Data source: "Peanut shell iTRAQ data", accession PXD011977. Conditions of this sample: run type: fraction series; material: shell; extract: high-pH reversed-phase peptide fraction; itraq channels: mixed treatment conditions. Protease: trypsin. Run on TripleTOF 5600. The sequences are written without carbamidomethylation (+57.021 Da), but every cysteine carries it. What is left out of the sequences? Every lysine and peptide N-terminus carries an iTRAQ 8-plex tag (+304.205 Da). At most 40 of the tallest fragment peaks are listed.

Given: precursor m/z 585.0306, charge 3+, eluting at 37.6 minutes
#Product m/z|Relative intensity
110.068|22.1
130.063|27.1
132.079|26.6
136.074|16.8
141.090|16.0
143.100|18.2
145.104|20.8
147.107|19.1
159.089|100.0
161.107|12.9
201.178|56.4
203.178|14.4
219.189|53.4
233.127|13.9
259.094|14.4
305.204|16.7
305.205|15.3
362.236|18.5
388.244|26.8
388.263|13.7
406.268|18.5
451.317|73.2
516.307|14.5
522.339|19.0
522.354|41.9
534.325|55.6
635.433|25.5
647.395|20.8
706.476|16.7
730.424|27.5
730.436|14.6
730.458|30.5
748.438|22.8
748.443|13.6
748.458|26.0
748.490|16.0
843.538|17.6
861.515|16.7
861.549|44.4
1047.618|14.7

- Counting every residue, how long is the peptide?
  Residue count: 10.

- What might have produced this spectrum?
  TQITLWAIAK
P(correct): 99%

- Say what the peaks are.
  406.268 b(1)
451.317 y(1)
516.307 b(2)-H2O
522.354 y(2)
534.325 b(2)
635.433 y(3)
647.395 b(3)
706.476 y(4)
730.436 b(4)-H2O
748.443 b(4)
843.538 b(5)-H2O
861.549 b(5)
1047.618 b(6)